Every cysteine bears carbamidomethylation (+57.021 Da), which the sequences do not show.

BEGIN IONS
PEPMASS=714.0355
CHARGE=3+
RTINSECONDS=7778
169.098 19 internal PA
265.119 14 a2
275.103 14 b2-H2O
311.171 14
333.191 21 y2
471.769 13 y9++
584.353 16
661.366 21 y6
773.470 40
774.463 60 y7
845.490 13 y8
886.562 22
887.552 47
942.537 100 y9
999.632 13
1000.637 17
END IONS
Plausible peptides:
1. EYENTLSFTLPALGASIWK (90%)
Modifications: none | Molecular formula: C100H150N22O30 | Calculated monoisotopic mass: 2139.0888 Da | Error: -1.9 ppm | Bonds covered: 5 of 18 | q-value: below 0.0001 | Protein: 1,4-alpha-glucan branching enzyme GlgB (glgB, Q8DT52) | Taxon: Streptococcus mutans | Order taken from the database: E1-L10, G14-I17, W18-K19

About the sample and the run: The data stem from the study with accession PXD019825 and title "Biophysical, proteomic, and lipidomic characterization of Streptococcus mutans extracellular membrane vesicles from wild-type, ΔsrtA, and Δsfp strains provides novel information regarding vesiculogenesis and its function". The biological material was derived from Streptococcus mutans serotype C. Recorded for this sample: material: cytoplasmic membrane; medium: Terleckyj defined medium; genotype: sfp deletion. Enzymatic digestion was performed using trypsin. Acquisition instrument: Q Exactive HF.